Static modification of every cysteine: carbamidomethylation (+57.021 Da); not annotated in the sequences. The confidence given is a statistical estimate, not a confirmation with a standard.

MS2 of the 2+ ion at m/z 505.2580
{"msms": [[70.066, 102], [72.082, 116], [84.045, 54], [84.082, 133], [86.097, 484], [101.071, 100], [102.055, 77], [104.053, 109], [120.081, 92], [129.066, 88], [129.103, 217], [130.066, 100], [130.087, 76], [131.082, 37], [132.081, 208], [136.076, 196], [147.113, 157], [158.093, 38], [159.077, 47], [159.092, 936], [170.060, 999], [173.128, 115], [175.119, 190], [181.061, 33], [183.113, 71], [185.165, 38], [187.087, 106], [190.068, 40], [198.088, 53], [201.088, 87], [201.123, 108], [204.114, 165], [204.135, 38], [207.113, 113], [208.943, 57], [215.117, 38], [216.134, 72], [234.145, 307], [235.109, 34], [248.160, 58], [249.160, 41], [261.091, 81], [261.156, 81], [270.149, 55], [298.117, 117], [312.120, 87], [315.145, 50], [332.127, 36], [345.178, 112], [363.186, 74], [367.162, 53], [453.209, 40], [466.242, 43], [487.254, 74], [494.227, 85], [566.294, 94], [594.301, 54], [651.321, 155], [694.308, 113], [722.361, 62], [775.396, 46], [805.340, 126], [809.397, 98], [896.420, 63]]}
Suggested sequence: LSSAGGAGSFR (confidence 0.99)
Modifications: none; Formula: C42H68N14O15; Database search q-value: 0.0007; Protein's organism: Felis catus; Precursor neutral mass: 1008.501 Da
Identified fragments: 175.119 y1; 466.242 y4; 594.301 y6; 651.321 y7; 722.361 y8; 809.397 y9; 896.420 y10; 201.123 b2; 158.093 y1-NH3; 183.113 b2-H2O; 270.149 b3-H2O; 173.128 a2; 86.097 L/I immonium; 120.081 F immonium

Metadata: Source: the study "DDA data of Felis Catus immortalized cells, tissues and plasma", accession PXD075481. The sample comes from Felis catus. Recorded for this sample: material: brain tissue; health: healthy. Protein digestion was performed with trypsin. The peptide ions were fragmented by HCD; the mass spectrometer was Q Exactive HF.